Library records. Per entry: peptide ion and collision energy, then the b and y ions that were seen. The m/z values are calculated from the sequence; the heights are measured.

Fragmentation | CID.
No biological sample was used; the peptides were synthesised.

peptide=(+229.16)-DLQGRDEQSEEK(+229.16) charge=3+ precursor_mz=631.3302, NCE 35
[188.642,10] <y1(2+)>
[345.197,400] <b1>
[361.200,20] <y4(2+)>
[376.276,460] <y1>
[400.235,180] <b5(2+)>
[425.229,10] <y5(2+)>
[458.281,999] <b2>
[489.751,10] <y6(2+)>
[505.318,599] <y2>
[522.270,729] <b7(2+)>
[547.264,20] <y7(2+)>
[586.340,559] <b3>
[625.315,959] <y8(2+)>
[634.361,20] <y3>
[643.361,110] <b4>
[653.825,160] <y9(2+)>
[694.336,390] <b10(2+)>
[717.855,120] <y10(2+)>
[721.393,490] <y4>
[758.857,440] <b11(2+)>
[774.397,909] <y11(2+)>
[799.462,30] <b5>
[849.452,320] <y5>
[914.489,70] <b6>
[978.494,300] <y6>
[1043.532,50] <b7>
[1093.521,90] <y7>
[1171.590,20] <b8>
[1387.665,30] <b10>
[1516.708,20] <b11>

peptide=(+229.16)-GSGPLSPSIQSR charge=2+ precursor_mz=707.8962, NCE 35
[262.151,27] <y2>
[287.192,146] <b1>
[344.193,27] <y6(2+)>
[374.224,213] <b2>
[390.210,80] <y3>
[431.245,280] <b3>
[503.294,67] <y4>
[528.298,53] <b4>
[590.326,27] <y5>
[641.382,639] <b5>
[687.378,893] <y6>
[728.414,999] <b6>
[774.410,426] <y7>
[825.467,13] <b7>
[887.495,53] <y8>
[912.499,240] <b8>
[984.547,493] <y9>
[1025.583,346] <b9>
[1041.569,386] <y10>
[1128.601,253] <y11>
[1153.641,213] <b10>
[1240.673,240] <b11>

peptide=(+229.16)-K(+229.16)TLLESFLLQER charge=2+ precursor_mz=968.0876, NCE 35
[304.162,10] <y2>
[432.220,70] <y3>
[511.269,20] <y8(2+)>
[545.304,100] <y4>
[565.863,250] <b6(2+)>
[587.428,480] <b1>
[624.353,40] <y10(2+)>
[639.397,569] <b7(2+)>
[658.388,120] <y5>
[688.476,200] <b2>
[695.939,909] <b8(2+)>
[752.481,440] <b9(2+)>
[801.560,280] <b3>
[805.457,120] <y6>
[816.510,350] <b10(2+)>
[881.032,340] <b11(2+)>
[892.489,999] <y7>
[914.644,420] <b4>
[1021.531,300] <y8>
[1043.687,809] <b5>
[1130.719,180] <b6>
[1134.615,330] <y9>
[1247.699,310] <y10>
[1277.787,250] <b7>
[1348.747,859] <y11>
[1390.871,390] <b8>
[1503.955,340] <b9>
[1632.014,150] <b10>
[1761.056,569] <b11>

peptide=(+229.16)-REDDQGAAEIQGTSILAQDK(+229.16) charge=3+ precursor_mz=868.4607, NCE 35
[315.674,50] <b3(2+)>
[373.188,100] <b4(2+)>
[376.276,310] <y1>
[386.271,20] <b1>
[402.245,10] <y5(2+)>
[465.728,10] <b6(2+)>
[491.303,190] <y2>
[501.246,30] <b7(2+)>
[502.303,20] <y7(2+)>
[515.314,20] <b2>
[536.765,50] <b8(2+)>
[552.827,10] <y8(2+)>
[581.337,10] <y9(2+)>
[601.286,430] <b9(2+)>
[619.361,420] <y3>
[630.341,170] <b3>
[645.367,20] <y10(2+)>
[657.828,250] <b10(2+)>
[690.398,769] <y4>
[701.909,10] <y11(2+)>
[721.857,320] <b11(2+)>
[745.368,360] <b4>
[750.368,160] <b12(2+)>
[800.892,150] <b13(2+)>
[801.949,120] <y13(2+)>
[803.482,639] <y5>
[837.467,30] <y14(2+)>
[844.408,410] <b14(2+)>
[873.426,20] <b5>
[900.950,589] <b15(2+)>
[916.567,160] <y6>
[930.448,110] <b6>
[957.492,999] <b16(2+)>
[987.521,30] <y17(2+)>
[993.010,639] <b17(2+)>
[1001.485,50] <b7>
[1003.599,220] <y7>
[1057.040,300] <b18(2+)>
[1072.522,40] <b8>
[1104.646,90] <y8>
[1114.553,420] <b19(2+)>
[1161.668,230] <y9>
[1201.565,90] <b9>
[1289.726,130] <y10>
[1314.649,90] <b10>
[1402.810,50] <y11>
[1442.707,50] <b11>
[1499.729,20] <b12>
[1600.776,10] <b13>
[1602.890,10] <y13>
[1800.893,20] <b15>
[1859.007,10] <y16>

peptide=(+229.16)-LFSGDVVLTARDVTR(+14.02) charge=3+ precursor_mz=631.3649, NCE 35
[189.135,60] <y1>
[290.182,20] <y2>
[343.254,110] <b1>
[389.251,360] <y3>
[416.735,20] <y7(2+)>
[473.277,30] <y8(2+)>
[490.323,80] <b2>
[504.278,70] <y4>
[522.812,30] <y9(2+)>
[572.346,939] <y10(2+)>
[577.355,50] <b3>
[658.370,50] <y12(2+)>
[694.909,120] <b11(2+)>
[701.886,140] <y13(2+)>
[731.416,20] <y6>
[749.403,799] <b5>
[752.422,999] <b12(2+)>
[775.420,470] <y14(2+)>
[801.956,150] <b13(2+)>
[832.464,150] <y7>
[848.472,320] <b6>
[852.480,460] <b14(2+)>
[945.548,20] <y8>
[947.540,200] <b7>
[1060.624,30] <b8>
[1161.672,30] <b9>

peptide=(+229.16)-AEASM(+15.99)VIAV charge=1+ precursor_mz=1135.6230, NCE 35
[430.250,70] <b2>
[501.287,70] <b3>
[588.319,110] <b4>
[735.354,240] <b5>
[834.423,589] <b6>
[835.423,20] <y8>
[947.507,999] <b7>
[1018.544,859] <b8>

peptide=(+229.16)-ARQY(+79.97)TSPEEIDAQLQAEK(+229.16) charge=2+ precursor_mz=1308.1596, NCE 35
[376.276,50] <y1>
[457.308,10] <b2>
[505.318,40] <y2>
[576.355,60] <y3>
[585.367,20] <b3>
[686.311,30] <b9(2+)>
[687.377,10] <y10(2+)>
[704.414,40] <y4>
[751.899,10] <y11(2+)>
[800.425,20] <y12(2+)>
[817.498,70] <y5>
[828.397,20] <b4>
[843.941,20] <y13(2+)>
[894.465,20] <y14(2+)>
[899.914,30] <b13(2+)>
[929.444,30] <b5>
[945.557,50] <y6>
[956.456,30] <b14(2+)>
[1015.980,70] <y15(2+)>
[1016.594,609] <y7>
[1056.004,50] <b16(2+)>
[1080.009,30] <y16(2+)>
[1113.529,40] <b7>
[1120.525,40] <b17(2+)>
[1131.621,100] <y8>
[1158.060,50] <y17(2+)>
[1242.572,160] <b8>
[1244.705,999] <y9>
[1371.614,50] <b9>
[1373.747,50] <y10>
[1484.698,60] <b10>
[1502.790,70] <y11>
[1599.843,440] <y12>
[1670.762,30] <b12>
[1686.875,50] <y13>
[1787.922,10] <y14>
[1798.821,30] <b13>
[1911.905,20] <b14>

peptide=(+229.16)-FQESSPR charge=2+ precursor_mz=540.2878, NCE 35
[175.119,110] <y1>
[272.172,100] <y2>
[352.172,20] <y6(2+)>
[359.204,50] <y3>
[377.239,190] <b1>
[446.236,999] <y4>
[505.297,240] <b2>
[575.278,80] <y5>
[634.340,989] <b3>
[703.337,300] <y6>
[721.372,230] <b4>
[808.404,699] <b5>
[905.457,120] <b6>

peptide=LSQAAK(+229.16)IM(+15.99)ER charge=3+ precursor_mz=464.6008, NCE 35
[175.119,42] <y1>
[201.123,181] <b2>
[226.102,21] <y3(2+)>
[282.644,21] <y4(2+)>
[304.162,149] <y2>
[329.182,85] <b3>
[400.219,181] <b4>
[414.761,383] <b6(2+)>
[451.197,287] <y3>
[471.256,85] <b5>
[496.792,999] <y6(2+)>
[532.310,861] <y7(2+)>
[544.820,64] <b8(2+)>
[564.281,319] <y4>
[596.339,839] <y8(2+)>
[609.342,32] <b9(2+)>
[639.856,361] <y9(2+)>

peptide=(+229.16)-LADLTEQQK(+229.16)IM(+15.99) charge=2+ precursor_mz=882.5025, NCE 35
[343.254,50] <b1>
[414.291,40] <b2>
[529.318,430] <b3>
[636.395,40] <y3>
[642.402,70] <b4>
[743.450,559] <b5>
[764.454,30] <y4>
[799.980,999] <b10(2+)>
[872.493,90] <b6>
[892.512,30] <y5>
[1000.551,60] <b7>
[1021.555,30] <y6>
[1122.603,70] <y7>
[1128.610,60] <b8>
[1235.687,240] <y8>
[1350.714,40] <y9>
[1421.751,50] <y10>

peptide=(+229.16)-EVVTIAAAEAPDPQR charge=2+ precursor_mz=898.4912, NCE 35
[359.213,190] <b1>
[400.230,999] <y3>
[458.281,220] <b2>
[515.257,10] <y4>
[557.350,250] <b3>
[612.310,70] <y5>
[658.397,260] <b4>
[683.347,380] <y6>
[771.481,290] <b5>
[812.390,80] <y7>
[842.518,390] <b6>
[883.427,90] <y8>
[913.556,310] <b7>
[954.464,180] <y9>
[984.593,280] <b8>
[1025.501,360] <y10>
[1113.635,490] <b9>
[1138.585,140] <y11>
[1184.672,390] <b10>
[1239.633,290] <y12>
[1338.701,190] <y13>
[1396.752,430] <b12>
[1437.770,110] <y14>
[1621.864,10] <b14>

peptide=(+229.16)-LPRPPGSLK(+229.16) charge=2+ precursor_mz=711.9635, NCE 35
[343.254,519] <b1>
[365.737,20] <y5(2+)>
[376.276,210] <y1>
[414.263,160] <y6(2+)>
[424.271,10] <b6(2+)>
[440.307,20] <b2>
[467.787,20] <b7(2+)>
[489.360,60] <y2>
[524.329,50] <b8(2+)>
[540.840,300] <y8(2+)>
[576.392,40] <y3>
[596.408,390] <b3>
[633.413,470] <y4>
[693.461,90] <b4>
[730.466,90] <y5>
[827.519,999] <y6>
[847.535,20] <b6>
[934.567,40] <b7>
[983.620,10] <y7>
[1047.651,130] <b8>
[1080.673,729] <y8>